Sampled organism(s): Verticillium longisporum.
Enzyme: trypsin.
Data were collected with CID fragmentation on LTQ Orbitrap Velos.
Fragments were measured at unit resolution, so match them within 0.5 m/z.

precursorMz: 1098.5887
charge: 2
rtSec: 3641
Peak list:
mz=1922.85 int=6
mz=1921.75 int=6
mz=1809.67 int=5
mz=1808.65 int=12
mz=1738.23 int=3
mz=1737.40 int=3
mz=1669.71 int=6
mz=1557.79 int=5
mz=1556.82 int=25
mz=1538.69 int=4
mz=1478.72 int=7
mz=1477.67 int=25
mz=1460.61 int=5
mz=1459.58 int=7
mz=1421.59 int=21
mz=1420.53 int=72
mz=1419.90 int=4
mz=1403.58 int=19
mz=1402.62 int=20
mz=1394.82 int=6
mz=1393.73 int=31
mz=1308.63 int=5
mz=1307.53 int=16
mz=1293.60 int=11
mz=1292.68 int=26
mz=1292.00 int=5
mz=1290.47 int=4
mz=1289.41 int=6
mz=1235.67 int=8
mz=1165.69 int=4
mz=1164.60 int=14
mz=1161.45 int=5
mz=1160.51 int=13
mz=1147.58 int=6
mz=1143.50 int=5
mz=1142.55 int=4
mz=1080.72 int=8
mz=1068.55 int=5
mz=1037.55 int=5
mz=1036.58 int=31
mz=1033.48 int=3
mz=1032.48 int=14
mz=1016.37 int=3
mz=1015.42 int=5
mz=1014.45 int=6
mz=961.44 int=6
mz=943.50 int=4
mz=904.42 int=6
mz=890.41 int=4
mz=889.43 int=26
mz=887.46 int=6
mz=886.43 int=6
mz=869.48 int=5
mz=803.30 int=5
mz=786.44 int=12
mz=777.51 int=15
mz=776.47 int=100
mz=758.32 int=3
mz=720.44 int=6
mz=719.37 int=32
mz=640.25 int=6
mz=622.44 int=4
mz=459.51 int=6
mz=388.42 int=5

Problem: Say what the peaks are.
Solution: [(719.37, "y6"), (776.47, "y7 +G"), (889.43, "y8 +L"), (1036.58, "y9 +F"), (1164.60, "y10 +Q"), (1235.67, "y11 +A"), (1292.68, "y12 +G"), (1393.73, "y13 +T"), (1556.82, "y14 +Y"), (1669.71, "y15 +L"), (640.25, "b6"), (803.30, "b7 +Y"), (904.42, "b8 +T"), (961.44, "b9 +G"), (1032.48, "b10 +A"), (1160.51, "b11 +Q"), (1307.53, "b12 +F"), (1420.53, "b13 +L"), (1477.67, "b14 +G"), (758.32, "y7-H2O"), (1147.58, "y10-NH3"), (1538.69, "y14-H2O"), (786.44, "b7-NH3"), (886.43, "b8-H2O"), (943.50, "b9-H2O"), (1014.45, "b10-H2O"), (1142.55, "b11-H2O"), (1143.50, "b11-NH3"), (1402.62, "b13-H2O"), (720.44, "y6 iso1"), (777.51, "y7 iso1"), (890.41, "y8 iso1"), (1033.48, "b10 iso1"), (1037.55, "y9 iso1"), (1161.45, "b11 iso1"), (1165.69, "y10 iso1"), (1293.60, "y12 iso1"), (1308.63, "b12 iso1"), (1394.82, "y13 iso1"), (1403.58, "b13-H2O iso1"), (1421.59, "b13 iso1"), (1478.72, "b14 iso1")]

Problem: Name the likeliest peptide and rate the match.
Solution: LANDLLYTGAQFLGPYALQK
How sure: secure, 99%

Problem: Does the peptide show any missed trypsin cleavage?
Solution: No site was missed.

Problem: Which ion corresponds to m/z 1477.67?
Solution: At m/z 1477.67: b14, corresponding to the first 14 residues (LANDLLYTGAQFLG), charge 1+.